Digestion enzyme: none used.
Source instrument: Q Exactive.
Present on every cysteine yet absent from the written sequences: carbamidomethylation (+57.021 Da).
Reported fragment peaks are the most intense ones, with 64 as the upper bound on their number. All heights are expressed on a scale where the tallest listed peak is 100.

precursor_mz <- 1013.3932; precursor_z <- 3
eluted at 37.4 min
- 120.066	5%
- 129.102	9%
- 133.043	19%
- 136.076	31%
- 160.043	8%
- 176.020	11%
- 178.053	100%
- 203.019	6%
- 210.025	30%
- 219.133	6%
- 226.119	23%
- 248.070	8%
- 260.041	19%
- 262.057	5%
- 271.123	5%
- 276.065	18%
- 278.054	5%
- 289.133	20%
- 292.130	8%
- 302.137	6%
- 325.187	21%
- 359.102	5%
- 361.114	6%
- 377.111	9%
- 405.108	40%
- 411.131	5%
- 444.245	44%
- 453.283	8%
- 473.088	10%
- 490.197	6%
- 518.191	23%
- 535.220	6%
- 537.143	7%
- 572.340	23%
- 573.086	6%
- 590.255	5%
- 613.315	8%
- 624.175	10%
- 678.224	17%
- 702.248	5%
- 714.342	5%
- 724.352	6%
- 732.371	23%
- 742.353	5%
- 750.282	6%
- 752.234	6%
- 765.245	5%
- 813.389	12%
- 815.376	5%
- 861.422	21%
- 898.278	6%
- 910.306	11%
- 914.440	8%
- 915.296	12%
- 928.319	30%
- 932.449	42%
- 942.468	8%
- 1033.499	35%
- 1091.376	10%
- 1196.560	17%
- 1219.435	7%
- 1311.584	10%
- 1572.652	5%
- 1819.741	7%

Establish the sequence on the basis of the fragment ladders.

The precursor ion at m/z 1013.3932 carries charge 3+, so its neutral mass is 3037.158 Da.

The y ions, taken from the C-terminus, build up from water plus a proton (19.018):
y1 120.066: +101.048 = T
y2 219.133: +99.067 = V
y4 444.245: +225.112 = maybe P + Q; order not shown
y5 572.340: +128.095 = K
y6 732.371: +160.031 = C(+57.02)
y7 861.422: +129.051 = E
y8 932.449: +71.027 = A
y9 1033.499: +101.050 = T
y10 1196.560: +163.061 = Y
y11 1311.584: +115.024 = D
y13 1572.652: +261.068 = maybe C(+57.02) + T, or M(+15.99) + N; order not shown
Remaining mass between the last y ion and MH+: 1465.51 = an unread stretch

b ladder (N-terminus first), start = proton (1.007):
b2 276.065: +275.058 = maybe C(+57.02) + D; order not shown
b3 405.108: +129.043 = E
b4 518.191: +113.083 = L/I
b5 678.224: +160.033 = C(+57.02)
b6 765.245: +87.021 = S
b7 928.319: +163.074 = Y
b8 1091.376: +163.057 = Y
b9 1219.435: +128.059 = Q

b 1219.435 plus y 1572.652 differs from the neutral mass plus two protons by 247.09 = an unread stretch

Result: <275.058>ELCSYYQ<247.09><261.068>DYTAECK<225.112>VT, incomplete where a mass is shown. L stands for leucine or isoleucine, which have the same mass.

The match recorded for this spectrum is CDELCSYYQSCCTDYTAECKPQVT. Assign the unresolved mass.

C(+57.02)D weighs 275.058, for the gap of 275.058.
SC(+57.02) weighs 247.063, for the gap of 247.09.
C(+57.02)T weighs 261.078, for the gap of 261.068.
PQ weighs 225.111, for the gap of 225.112.
Peptide mass: 3037.154 Da (calculated).

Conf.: very high
Interpreted peaks: 120.066 = y1; 133.043 = a1; 136.076 = Imm-Y; 219.133 = y2; 226.119 = internal PQ; 248.070 = a2; 276.065 = b2; 289.133 = internal CK; 292.130 = internal YQ; 302.137 = internal TAE; 325.187 = internal PQV; 377.111 = a3; 405.108 = b3; 411.131 = internal CSY; 444.245 = y4; 453.283 = internal KPQV; 490.197 = a4; 518.191 = b4; 537.143 = internal CCTD; 572.340 = y5; 678.224 = b5; 732.371 = y6; 765.245 = b6; 861.422 = y7; 910.306 = b7-H2O; 914.440 = y8-H2O; 928.319 = b7; 932.449 = y8; 1033.499 = y9; 1091.376 = b8; 1196.560 = y10; 1219.435 = b9; 1311.584 = y11; 1572.652 = y13; 1819.741 = y15